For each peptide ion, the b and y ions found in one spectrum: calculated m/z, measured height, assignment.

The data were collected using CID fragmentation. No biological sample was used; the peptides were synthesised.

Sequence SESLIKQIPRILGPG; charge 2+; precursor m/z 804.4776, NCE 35
	230.114 = 3 y3
	304.114 = 46 b3
	343.198 = 7 y4
	355.221 = 6 y7 2+
	417.198 = 68 b4
	450.263 = 4 b8 2+
	456.282 = 7 y5
	498.790 = 5 b9 2+
	530.282 = 109 b5
	539.840 = 94 y10 2+
	576.840 = 37 b10 2+
	596.382 = 84 y11 2+
	612.383 = 46 y6
	633.382 = 55 b11 2+
	652.924 = 45 y12 2+
	658.377 = 43 b6
	689.924 = 269 b12 2+
	696.440 = 367 y13 2+
	709.436 = 999 y7
	718.435 = 231 b13 2+
	786.436 = 250 b7
	822.520 = 387 y8
	899.520 = 305 b8
	950.578 = 592 y9
	996.572 = 19 b9
	1078.673 = 533 y10
	1152.674 = 17 b10
	1191.757 = 94 y11
	1265.758 = 30 b11
	1304.841 = 8 y12
	1378.842 = 37 b12
	1391.873 = 6 y13
	1435.863 = 47 b13
	1520.916 = 1 y14

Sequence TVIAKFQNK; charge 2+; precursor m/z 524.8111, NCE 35
	201.123 = 185 b2
	257.173 = 1 b5 2+
	261.156 = 36 y2
	314.207 = 91 b3
	332.692 = 39 y5 2+
	368.211 = 27 y6 2+
	385.245 = 61 b4
	389.214 = 21 y3
	424.753 = 999 y7 2+
	451.758 = 2 b8 2+
	474.287 = 59 y8 2+
	513.340 = 22 b5
	536.283 = 222 y4
	660.408 = 24 b6
	664.378 = 179 y5
	735.415 = 357 y6
	788.466 = 36 b7
	848.499 = 437 y7
	902.509 = 36 b8
	947.567 = 2 y8

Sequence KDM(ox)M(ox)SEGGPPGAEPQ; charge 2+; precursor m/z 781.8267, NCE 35
	244.129 = 279 y2
	373.172 = 31 y3
	391.165 = 3 b3
	406.152 = 1 b7 2+
	444.209 = 8 y4
	483.189 = 3 b9 2+
	501.230 = 4 y5
	531.715 = 2 b10 2+
	538.200 = 14 b4
	560.226 = 3 b11 2+
	595.744 = 17 b12 2+
	598.283 = 62 y6
	625.232 = 17 b5
	660.266 = 58 b13 2+
	695.336 = 271 y7
	708.792 = 84 b14 2+
	752.357 = 58 y8
	754.275 = 133 b6
	809.379 = 101 y9
	811.296 = 51 b7
	868.318 = 232 b8
	938.421 = 21 y10
	965.370 = 56 b9
	1025.453 = 18 y11
	1062.423 = 19 b10
	1119.445 = 41 b11
	1172.489 = 14 y12
	1190.482 = 203 b12
	1319.524 = 999 y13
	1416.577 = 4 b14
	1434.551 = 1 y14

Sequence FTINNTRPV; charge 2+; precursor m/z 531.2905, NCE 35
	215.139 = 643 y2
	249.123 = 319 b2
	350.690 = 9 y6 2+
	362.207 = 19 b3
	371.240 = 258 y3
	407.233 = 478 y7 2+
	424.225 = 54 b7 2+
	457.756 = 128 y8 2+
	472.288 = 442 y4
	476.250 = 110 b4
	586.331 = 385 y5
	590.293 = 106 b5
	691.341 = 38 b6
	700.374 = 948 y6
	813.458 = 772 y7
	847.442 = 999 b7
	914.505 = 48 y8
	944.495 = 1 b8

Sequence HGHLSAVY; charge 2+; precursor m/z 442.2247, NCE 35
	182.081 = 179 y1
	195.088 = 4 b2
	223.119 = 6 b4 2+
	281.150 = 98 y2
	302.154 = 359 b6 2+
	332.147 = 13 b3
	345.184 = 1 y6 2+
	351.688 = 999 b7 2+
	352.187 = 999 y3
	439.219 = 1 y4
	445.231 = 23 b4
	532.263 = 46 b5
	552.303 = 6 y5
	603.300 = 310 b6
	689.362 = 2 y6
	702.368 = 357 b7
	746.383 = 5 y7

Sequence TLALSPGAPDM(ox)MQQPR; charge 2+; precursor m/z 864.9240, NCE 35
	272.172 = 30 y2
	286.176 = 41 b3
	399.260 = 30 b4
	400.230 = 21 y3
	486.292 = 135 b5
	509.726 = 54 y8 2+
	528.289 = 16 y4
	545.244 = 31 y9 2+
	583.345 = 12 b6
	622.282 = 573 y11 2+
	640.366 = 22 b7
	659.329 = 7 y5
	665.798 = 333 y12 2+
	711.404 = 305 b8
	722.340 = 107 y13 2+
	757.858 = 97 y14 2+
	814.400 = 158 y15 2+
	921.392 = 7 y7
	923.483 = 16 b10
	1018.444 = 747 y8
	1070.519 = 18 b11
	1089.482 = 61 y9
	1146.503 = 64 y10
	1201.559 = 9 b12
	1243.556 = 999 y11
	1329.618 = 18 b13
	1330.588 = 195 y12
	1443.672 = 2 y13
	1457.676 = 51 b14
	1514.709 = 1 y14
	1554.729 = 51 b15

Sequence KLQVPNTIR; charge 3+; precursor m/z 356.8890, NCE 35
	144.605 = 1 y2 2+
	175.119 = 37 y1
	185.626 = 4 b3 2+
	195.129 = 17 y3 2+
	235.160 = 34 b4 2+
	242.186 = 25 b2
	252.150 = 4 y4 2+
	283.687 = 39 b5 2+
	288.203 = 57 y2
	300.677 = 294 y5 2+
	340.708 = 101 b6 2+
	350.211 = 101 y6 2+
	370.245 = 187 b3
	389.251 = 63 y3
	391.232 = 58 b7 2+
	414.240 = 18 y7 2+
	447.774 = 8 b8 2+
	469.313 = 999 b4
	503.294 = 46 y4
	566.366 = 5 b5
	600.346 = 61 y5
	680.409 = 9 b6
	699.415 = 1 y6
	781.457 = 1 b7
	827.473 = 1 y7